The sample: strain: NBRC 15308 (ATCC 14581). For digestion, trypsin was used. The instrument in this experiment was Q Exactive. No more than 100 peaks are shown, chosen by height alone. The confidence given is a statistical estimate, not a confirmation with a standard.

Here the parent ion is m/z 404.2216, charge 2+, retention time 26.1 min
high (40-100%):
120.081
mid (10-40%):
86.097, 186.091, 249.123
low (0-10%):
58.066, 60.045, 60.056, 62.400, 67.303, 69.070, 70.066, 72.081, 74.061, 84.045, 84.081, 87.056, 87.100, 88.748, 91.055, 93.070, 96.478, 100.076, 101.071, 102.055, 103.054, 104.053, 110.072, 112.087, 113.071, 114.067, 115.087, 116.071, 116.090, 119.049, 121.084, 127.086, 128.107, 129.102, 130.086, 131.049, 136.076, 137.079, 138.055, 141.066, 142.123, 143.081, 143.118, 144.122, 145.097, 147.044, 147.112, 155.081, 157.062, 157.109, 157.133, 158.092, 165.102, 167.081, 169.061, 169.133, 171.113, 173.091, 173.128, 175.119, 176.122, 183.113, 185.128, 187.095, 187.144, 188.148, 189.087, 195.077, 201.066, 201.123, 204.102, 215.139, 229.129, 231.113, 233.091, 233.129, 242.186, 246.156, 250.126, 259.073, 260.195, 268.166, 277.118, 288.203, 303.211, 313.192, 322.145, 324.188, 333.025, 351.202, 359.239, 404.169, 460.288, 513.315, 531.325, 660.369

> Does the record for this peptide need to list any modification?
No, none.

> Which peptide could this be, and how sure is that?
FEATLAR [99%]

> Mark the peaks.
imm. T (74.06), imm. E-18 (84.05), imm. L/I (86.10), imm. L/I 13C (87.10), imm. E (102.06), imm. R-17 (112.09), imm. F (120.08), imm. F 13C (121.08), int(AT-28) (145.10), int(AT-18) (155.08), y1-18 (157.11), int(LA-28) (157.13), y1-17 (158.09), int(AT) (173.09), y1 (175.12), y1 13C (176.12), int(LA) (185.13), int(TL-28) (187.14), int(TL-28) 13C (188.15), int(TL) (215.14), y2-17 (229.13), y2 (246.16), a2 (249.12), a2 13C (250.13), b2 (277.12), y3 (359.24), y4 (460.29), y5-18 (513.32), y5 (531.33), y6 (660.37)

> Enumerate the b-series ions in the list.
b2.